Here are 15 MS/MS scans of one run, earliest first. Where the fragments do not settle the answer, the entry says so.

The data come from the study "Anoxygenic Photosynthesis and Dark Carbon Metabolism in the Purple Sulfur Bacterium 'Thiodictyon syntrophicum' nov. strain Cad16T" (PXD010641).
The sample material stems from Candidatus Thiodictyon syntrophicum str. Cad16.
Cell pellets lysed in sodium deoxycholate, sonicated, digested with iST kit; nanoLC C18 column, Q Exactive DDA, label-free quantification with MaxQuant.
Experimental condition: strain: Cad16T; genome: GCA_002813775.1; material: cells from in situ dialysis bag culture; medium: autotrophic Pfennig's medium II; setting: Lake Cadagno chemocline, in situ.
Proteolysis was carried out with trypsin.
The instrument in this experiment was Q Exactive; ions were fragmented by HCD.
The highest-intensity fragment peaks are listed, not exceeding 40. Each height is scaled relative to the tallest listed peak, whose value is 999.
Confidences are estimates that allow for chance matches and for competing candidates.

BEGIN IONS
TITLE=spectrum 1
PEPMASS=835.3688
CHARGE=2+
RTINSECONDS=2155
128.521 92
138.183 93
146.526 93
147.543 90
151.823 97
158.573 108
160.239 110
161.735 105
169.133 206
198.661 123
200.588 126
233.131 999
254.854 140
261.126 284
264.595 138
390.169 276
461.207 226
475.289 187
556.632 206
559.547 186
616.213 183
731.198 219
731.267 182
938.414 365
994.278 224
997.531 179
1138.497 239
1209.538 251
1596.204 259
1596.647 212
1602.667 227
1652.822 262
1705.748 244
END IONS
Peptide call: M(+15.99)IEAAAEGSEELM(+15.99)EK
Conf.: strong
Marked peaks: y8 at 938.414, y10 at 1138.497, y11 at 1209.538, b2 at 261.126, b3 at 390.169, b4 at 461.207, a2 at 233.131

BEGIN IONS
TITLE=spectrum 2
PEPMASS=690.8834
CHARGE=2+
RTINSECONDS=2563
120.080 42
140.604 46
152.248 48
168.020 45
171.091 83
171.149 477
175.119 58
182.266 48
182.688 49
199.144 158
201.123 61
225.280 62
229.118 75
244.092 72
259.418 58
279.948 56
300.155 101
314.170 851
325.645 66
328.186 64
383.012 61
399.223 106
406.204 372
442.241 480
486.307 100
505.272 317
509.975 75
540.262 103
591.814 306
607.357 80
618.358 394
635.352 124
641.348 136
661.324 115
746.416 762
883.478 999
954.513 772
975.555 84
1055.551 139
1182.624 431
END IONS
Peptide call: VVDLAHQIVGSSR
Conf.: very strong
Marked peaks: y1 at 175.119, y4 at 406.204, y5 at 505.272, y6 at 618.358, y7 at 746.416, y8 at 883.478, y8(2+) at 442.241, y9 at 954.513, y11 at 1182.624, y11(2+) at 591.814, y12(2+) at 641.348, b2 at 199.144, b3 at 314.170, b6 at 635.352, b9 at 975.555, a2 at 171.149, a6 at 607.357, int(DL-28) at 201.123, int(DL) at 229.118, int(DLA) at 300.155, int(VDL) at 328.186, int(VDLA) at 399.223

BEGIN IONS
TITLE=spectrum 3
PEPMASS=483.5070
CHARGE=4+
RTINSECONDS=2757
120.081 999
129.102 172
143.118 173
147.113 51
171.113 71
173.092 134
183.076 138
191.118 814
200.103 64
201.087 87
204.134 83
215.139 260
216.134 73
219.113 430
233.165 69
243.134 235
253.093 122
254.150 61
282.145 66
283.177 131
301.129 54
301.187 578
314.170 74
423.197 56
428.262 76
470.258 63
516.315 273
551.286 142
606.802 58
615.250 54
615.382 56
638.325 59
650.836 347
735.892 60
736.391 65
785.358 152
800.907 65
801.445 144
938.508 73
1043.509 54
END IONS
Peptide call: AFIEAVAQYHDAVSKPGK
Conf.: very strong
Marked peaks: y1 at 147.113, y2 at 204.134, y3 at 301.187, y5 at 516.315, y6 at 615.382, y8 at 801.445, y9 at 938.508, y10(2+) at 551.286, y12(2+) at 650.836, y14(2+) at 735.892, b2 at 219.113, y1-18 at 129.102, y3-18 at 283.177, y11-17(2+) at 606.802, a2 at 191.118, int(AV-28) at 143.118, int(AV) at 171.113, int(EA-28) at 173.092, int(EA-18) at 183.076, int(AQ) at 200.103, int(EA) at 201.087, int(IE-28) at 215.139, int(SK) at 216.134, int(IE) at 243.134, int(HD) at 253.093, int(YH) at 301.129, int(IEA) at 314.170, int(HDAV) at 423.197, Imm-F at 120.081, y14(2+)+i at 736.391

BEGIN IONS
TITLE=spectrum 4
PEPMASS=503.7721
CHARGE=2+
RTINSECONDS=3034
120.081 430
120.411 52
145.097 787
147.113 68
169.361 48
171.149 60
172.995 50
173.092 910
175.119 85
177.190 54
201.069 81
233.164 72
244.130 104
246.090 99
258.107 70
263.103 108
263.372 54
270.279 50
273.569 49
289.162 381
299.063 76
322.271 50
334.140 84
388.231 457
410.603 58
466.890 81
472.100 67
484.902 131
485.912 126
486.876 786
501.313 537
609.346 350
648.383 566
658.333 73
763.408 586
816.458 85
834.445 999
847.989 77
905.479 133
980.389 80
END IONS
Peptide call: TAADFLVGGR
Conf.: very strong
Marked peaks: y1 at 175.119, y3 at 289.162, y4 at 388.231, y5 at 501.313, y6 at 648.383, y7 at 763.408, y8 at 834.445, y9 at 905.479, b2 at 173.092, b3 at 244.130, a2 at 145.097, int(AAD) at 258.107, int(DF) at 263.103, int(ADF) at 334.140, Imm-F at 120.081

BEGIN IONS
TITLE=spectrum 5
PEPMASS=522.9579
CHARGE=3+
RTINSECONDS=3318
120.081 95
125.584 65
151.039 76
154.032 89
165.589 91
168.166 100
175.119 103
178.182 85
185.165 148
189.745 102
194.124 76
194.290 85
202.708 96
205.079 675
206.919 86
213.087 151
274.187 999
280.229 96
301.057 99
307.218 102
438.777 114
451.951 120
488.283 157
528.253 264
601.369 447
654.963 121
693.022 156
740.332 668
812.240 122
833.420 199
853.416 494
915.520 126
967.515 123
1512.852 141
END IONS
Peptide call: RQENPDLLIVDVR
Conf.: very strong
Marked peaks: y1 at 175.119, y2 at 274.187, y4 at 488.283, y5 at 601.369, b4 at 528.253, b6 at 740.332, b7 at 853.416, int(PD) at 213.087

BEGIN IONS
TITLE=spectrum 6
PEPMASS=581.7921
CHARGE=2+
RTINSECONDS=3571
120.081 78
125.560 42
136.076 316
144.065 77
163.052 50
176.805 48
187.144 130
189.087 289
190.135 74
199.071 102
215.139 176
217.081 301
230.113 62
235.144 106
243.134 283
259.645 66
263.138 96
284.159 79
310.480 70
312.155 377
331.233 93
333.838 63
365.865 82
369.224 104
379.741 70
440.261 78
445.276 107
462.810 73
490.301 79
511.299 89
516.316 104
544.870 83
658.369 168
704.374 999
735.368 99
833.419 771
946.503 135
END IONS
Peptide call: DTIEGMANALK
Conf.: very strong
Marked peaks: y3 at 331.233, y4 at 445.276, y5 at 516.316, y7 at 704.374, y8 at 833.419, y9 at 946.503, b2 at 217.081, b2-18 at 199.071, b3-18 at 312.155, a2 at 189.087, int(TI-28) at 187.144, int(TI) at 215.139, int(IE) at 243.134
Further peaks fit a co-eluting peptide: VYIEFAAPPR, charge 2, m/z 581.82; its peaks: b2 at 263.138, y3 at 369.224, y4 at 440.261, y5 at 511.299, y6 at 658.369

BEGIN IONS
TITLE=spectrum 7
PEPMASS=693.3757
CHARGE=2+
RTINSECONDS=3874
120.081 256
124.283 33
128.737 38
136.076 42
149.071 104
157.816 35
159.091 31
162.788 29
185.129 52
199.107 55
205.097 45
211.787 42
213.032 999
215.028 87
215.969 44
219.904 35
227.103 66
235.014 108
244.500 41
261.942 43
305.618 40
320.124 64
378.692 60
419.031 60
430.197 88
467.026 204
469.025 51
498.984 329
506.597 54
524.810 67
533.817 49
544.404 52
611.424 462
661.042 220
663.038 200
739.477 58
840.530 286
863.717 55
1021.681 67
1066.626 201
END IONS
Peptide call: FGDPETQPILLR
Conf.: strong
Marked peaks: y5 at 611.424, y6 at 739.477, y7 at 840.530, y9 at 1066.626, y9(2+) at 533.817, b2 at 205.097, b3 at 320.124, y9-18(2+) at 524.810, Imm-F at 120.081

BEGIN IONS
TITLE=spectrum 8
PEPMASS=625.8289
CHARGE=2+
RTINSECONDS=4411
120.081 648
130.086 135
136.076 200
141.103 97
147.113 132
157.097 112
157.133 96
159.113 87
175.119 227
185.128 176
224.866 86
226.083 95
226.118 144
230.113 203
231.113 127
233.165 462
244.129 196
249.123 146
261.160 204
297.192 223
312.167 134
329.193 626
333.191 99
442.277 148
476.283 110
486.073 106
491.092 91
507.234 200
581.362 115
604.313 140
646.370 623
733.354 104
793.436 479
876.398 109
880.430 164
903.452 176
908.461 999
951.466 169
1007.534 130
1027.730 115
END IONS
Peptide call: VGSVDFGFIPGR
Conf.: very strong
Marked peaks: y1 at 175.119, y3 at 329.193, y4 at 442.277, y6 at 646.370, y7 at 793.436, y8 at 908.461, y9 at 1007.534, b2 at 157.097, b3 at 244.129, y3-17 at 312.167, b3-18 at 226.118, int(FI-28) at 233.165, int(FI) at 261.160, Imm-F at 120.081

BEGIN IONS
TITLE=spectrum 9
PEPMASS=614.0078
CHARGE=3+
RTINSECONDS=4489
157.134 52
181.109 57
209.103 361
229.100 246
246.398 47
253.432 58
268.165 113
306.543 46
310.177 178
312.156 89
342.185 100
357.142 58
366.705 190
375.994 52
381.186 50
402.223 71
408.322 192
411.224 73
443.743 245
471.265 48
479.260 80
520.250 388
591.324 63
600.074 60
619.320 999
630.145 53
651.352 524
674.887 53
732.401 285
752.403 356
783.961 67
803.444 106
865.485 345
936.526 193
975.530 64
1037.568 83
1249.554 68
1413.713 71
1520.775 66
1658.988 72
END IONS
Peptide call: HAPDVVLATAITPMIYK
Conf.: very strong
Marked peaks: y2 at 310.177, y5 at 651.352, y6 at 752.403, y7 at 865.485, y8 at 936.526, y9 at 1037.568, b2 at 209.103, b5 at 520.250, b6 at 619.320, b7 at 732.401, b7(2+) at 366.705, b8 at 803.444, b8(2+) at 402.223, b10 at 975.530, b9-18(2+) at 443.743, b10-18(2+) at 479.260, a2 at 181.109, a6 at 591.324, int(PM) at 229.100, int(PDV) at 312.156, int(PMI) at 342.185, int(PDVV) at 411.224

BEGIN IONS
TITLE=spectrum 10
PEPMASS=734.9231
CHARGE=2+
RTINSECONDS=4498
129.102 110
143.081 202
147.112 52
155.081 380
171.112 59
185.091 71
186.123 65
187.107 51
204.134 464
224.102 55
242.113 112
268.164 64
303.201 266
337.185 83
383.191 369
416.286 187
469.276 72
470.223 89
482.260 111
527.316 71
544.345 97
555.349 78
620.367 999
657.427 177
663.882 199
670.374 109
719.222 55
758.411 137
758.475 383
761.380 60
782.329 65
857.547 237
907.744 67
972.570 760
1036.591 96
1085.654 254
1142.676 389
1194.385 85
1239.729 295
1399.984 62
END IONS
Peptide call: AASPGIDVTLQLVGK
Conf.: very strong
Marked peaks: y1 at 147.112, y2 at 204.134, y3 at 303.201, y4 at 416.286, y5 at 544.345, y6 at 657.427, y7 at 758.475, y8 at 857.547, y9 at 972.570, y10 at 1085.654, y11 at 1142.676, y12 at 1239.729, y12(2+) at 620.367, y13(2+) at 663.882, b2 at 143.081, y1-18 at 129.102, y2-18 at 186.123, y2-17 at 187.107, y5-17 at 527.316, int(PG) at 155.081, int(GI) at 171.112, int(SP) at 185.091, int(SPG-18) at 224.102, int(SPG) at 242.113, int(PGI) at 268.164, int(PGID) at 383.191, int(PGIDV) at 482.260

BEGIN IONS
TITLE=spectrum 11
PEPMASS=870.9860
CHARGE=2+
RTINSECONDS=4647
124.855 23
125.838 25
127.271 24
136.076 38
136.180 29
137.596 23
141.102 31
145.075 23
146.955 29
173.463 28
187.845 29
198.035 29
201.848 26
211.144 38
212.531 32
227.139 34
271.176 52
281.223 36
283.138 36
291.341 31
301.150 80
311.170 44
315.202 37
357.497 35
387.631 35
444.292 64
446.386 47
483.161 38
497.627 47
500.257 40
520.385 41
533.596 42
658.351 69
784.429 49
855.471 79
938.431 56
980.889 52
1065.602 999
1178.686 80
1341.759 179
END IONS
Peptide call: TAAGVYLPIAPQDGVIR
Conf.: strong
Marked peaks: y4 at 444.292, y7 at 784.429, y8 at 855.471, y10 at 1065.602, y11 at 1178.686, y12 at 1341.759, b4 at 301.150, y2-17 at 271.176, b4-18 at 283.138, b7-18 at 658.351, int(LP) at 211.144, Imm-Y at 136.076

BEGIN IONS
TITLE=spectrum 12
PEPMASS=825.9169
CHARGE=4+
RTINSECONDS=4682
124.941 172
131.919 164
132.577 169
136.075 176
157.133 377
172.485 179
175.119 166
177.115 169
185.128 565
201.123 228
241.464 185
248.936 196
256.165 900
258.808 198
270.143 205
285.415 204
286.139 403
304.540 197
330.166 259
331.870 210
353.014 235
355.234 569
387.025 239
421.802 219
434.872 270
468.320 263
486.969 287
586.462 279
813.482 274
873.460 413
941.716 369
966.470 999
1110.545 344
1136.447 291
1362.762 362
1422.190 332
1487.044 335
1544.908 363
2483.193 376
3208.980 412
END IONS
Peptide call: ALAVLPDNITTDHLSPSNAIM(+15.99)ANSASGEYLAK
Conf.: weak
Marked peaks: y11 at 1110.545, b2 at 185.128, b3 at 256.165, b4 at 355.234, b5 at 468.320, b17(2+) at 873.460, y2-17 at 201.123, a2 at 157.133, Imm-Y at 136.075

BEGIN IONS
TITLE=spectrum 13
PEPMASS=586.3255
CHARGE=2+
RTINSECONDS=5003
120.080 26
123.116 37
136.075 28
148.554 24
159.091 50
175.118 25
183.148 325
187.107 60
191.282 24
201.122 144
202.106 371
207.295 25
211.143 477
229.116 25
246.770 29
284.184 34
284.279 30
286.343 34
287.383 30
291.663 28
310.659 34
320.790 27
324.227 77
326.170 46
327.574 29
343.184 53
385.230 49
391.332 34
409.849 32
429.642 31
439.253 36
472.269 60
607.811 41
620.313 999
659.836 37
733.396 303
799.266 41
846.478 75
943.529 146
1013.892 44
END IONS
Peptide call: DLPLLPSNFR
Conf.: very strong
Marked peaks: y1 at 175.118, y5 at 620.313, y5(2+) at 310.659, y6 at 733.396, y7 at 846.478, y8 at 943.529, y8(2+) at 472.269, b2 at 229.116, b3 at 326.170, b4 at 439.253, a2 at 201.122, int(LP-28) at 183.148, int(LP) at 211.143, int(LPL) at 324.227, Imm-F at 120.080

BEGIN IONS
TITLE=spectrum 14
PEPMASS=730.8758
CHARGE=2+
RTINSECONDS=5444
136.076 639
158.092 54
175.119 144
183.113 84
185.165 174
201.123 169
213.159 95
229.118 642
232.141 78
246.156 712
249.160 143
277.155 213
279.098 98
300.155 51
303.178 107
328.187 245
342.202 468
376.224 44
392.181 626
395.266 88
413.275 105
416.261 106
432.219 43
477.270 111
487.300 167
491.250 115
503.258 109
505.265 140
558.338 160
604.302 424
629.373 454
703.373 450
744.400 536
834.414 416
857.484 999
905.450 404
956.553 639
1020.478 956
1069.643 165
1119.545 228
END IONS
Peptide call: LDLVDAMVTAADAR
Conf.: very strong
Marked peaks: y1 at 175.119, y2 at 246.156, y4 at 432.219, y5 at 503.258, y6 at 604.302, y7 at 703.373, y8 at 834.414, y9 at 905.450, y10 at 1020.478, y11 at 1119.545, b2 at 229.118, b3 at 342.202, y1-17 at 158.092, a2 at 201.123, int(LV-28) at 185.165, int(LV) at 213.159, int(DLV) at 328.187

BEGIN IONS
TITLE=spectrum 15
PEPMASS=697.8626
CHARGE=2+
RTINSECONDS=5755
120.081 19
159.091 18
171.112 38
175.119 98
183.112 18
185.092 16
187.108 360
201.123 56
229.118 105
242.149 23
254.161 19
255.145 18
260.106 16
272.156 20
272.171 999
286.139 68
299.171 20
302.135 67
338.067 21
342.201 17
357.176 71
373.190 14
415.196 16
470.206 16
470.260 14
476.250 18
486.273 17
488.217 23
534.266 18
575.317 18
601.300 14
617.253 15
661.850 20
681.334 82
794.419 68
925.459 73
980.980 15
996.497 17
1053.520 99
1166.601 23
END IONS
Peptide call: IDLGAMLFFDPR
Conf.: very strong
Marked peaks: y1 at 175.119, y2 at 272.171, y4 at 534.266, y5 at 681.334, y6 at 794.419, y7 at 925.459, y8 at 996.497, y9 at 1053.520, y10 at 1166.601, b2 at 229.118, b3 at 342.201, b5 at 470.260, b6 at 601.300, y2-18 at 254.161, y2-17 at 255.145, a2 at 201.123, int(LG) at 171.112, int(LGA) at 242.149, int(GAM) at 260.106, int(DLG) at 286.139, int(DLGA) at 357.176, int(LGAM) at 373.190, Imm-F at 120.081